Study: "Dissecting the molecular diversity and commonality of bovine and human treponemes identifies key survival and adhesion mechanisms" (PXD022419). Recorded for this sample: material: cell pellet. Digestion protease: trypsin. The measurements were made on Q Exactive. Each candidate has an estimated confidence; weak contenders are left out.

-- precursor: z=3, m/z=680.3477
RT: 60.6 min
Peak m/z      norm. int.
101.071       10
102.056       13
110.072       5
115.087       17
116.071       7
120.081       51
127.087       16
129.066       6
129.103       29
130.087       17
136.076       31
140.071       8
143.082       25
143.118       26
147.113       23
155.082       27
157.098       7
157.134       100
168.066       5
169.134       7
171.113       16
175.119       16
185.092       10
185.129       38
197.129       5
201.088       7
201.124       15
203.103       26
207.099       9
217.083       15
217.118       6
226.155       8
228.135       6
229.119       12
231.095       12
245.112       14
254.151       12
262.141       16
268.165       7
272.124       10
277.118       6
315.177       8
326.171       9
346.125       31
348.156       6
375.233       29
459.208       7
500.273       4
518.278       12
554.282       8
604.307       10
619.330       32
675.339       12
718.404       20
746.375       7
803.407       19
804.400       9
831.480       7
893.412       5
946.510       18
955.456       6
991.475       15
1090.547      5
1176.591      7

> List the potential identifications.
AAEFVQFGVVSTGAANDLSR
ID confidence: near certain

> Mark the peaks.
{"101.07": "imm. Q", "102.06": "imm. E", "115.09": "a2", "120.08": "imm. F", "143.08": "b2", "175.12": "y1", "272.12": "b3", "348.16": "int AEF", "375.23": "y3", "604.31": "y5", "675.34": "y6", "746.38": "y7", "803.41": "y8", "991.48": "y10", "1090.55": "y11"}